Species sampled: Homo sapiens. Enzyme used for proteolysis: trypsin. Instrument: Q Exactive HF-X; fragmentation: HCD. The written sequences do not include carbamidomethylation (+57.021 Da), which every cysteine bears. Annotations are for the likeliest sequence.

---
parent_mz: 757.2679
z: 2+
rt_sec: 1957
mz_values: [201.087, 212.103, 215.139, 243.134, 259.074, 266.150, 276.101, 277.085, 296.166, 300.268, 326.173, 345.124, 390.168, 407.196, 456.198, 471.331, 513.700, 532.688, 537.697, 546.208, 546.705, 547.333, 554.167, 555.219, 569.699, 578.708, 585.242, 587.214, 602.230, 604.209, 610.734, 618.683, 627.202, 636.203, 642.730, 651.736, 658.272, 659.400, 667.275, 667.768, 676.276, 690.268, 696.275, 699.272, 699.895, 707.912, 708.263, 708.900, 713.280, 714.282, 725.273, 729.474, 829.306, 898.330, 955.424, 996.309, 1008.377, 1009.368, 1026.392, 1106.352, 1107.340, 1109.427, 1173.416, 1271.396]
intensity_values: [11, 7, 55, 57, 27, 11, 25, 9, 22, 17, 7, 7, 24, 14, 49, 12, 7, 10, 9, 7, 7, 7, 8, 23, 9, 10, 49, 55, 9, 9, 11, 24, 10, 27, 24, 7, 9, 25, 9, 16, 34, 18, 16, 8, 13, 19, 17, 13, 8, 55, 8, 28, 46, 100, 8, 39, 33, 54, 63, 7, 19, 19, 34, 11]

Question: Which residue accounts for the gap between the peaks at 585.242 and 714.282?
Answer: The step is 129.040; glutamate (E) has residue mass 129.043 and matches it.

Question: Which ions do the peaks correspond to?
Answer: 296.166 (y2); 456.198 (y3); 585.242 (y4); 714.282 (y5); 829.306 (y6); 996.309 (y7); 1271.396 (y9); 636.203 (y9^2+); 243.134 (b2); 390.168 (b3); 696.275 (y5-H2O); 898.330 (y7-H3PO4); 1026.392 (y8-H3PO4); 1106.352 (y8-H2O); 1107.340 (y8-NH3); 513.700 (y8-H3PO4^2+); 554.167 (y8-NH3^2+); 1173.416 (y9-H3PO4); 587.214 (y9-H3PO4^2+); 604.209 (y9-CH4SO^2+); 627.202 (y9-H2O^2+); 651.736 (y10-H3PO4^2+); 326.173 (b3-CH4SO); 215.139 (a2); 725.273 (p-CH4SO^2+); 259.074 (internal-EM(+15.99)-H2O); 276.101 (internal-M(+15.99)Q); 277.085 (internal-EM(+15.99))

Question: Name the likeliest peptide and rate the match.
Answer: LEM(+15.99)QS(+79.97)DEECDR(+6.02) (confident, 99%)

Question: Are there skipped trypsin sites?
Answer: No site was missed.

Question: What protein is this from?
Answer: Zinc finger protein Helios (IKZF2, Q9UKS7), residues 52 to 62.

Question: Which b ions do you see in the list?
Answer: b2 and b3.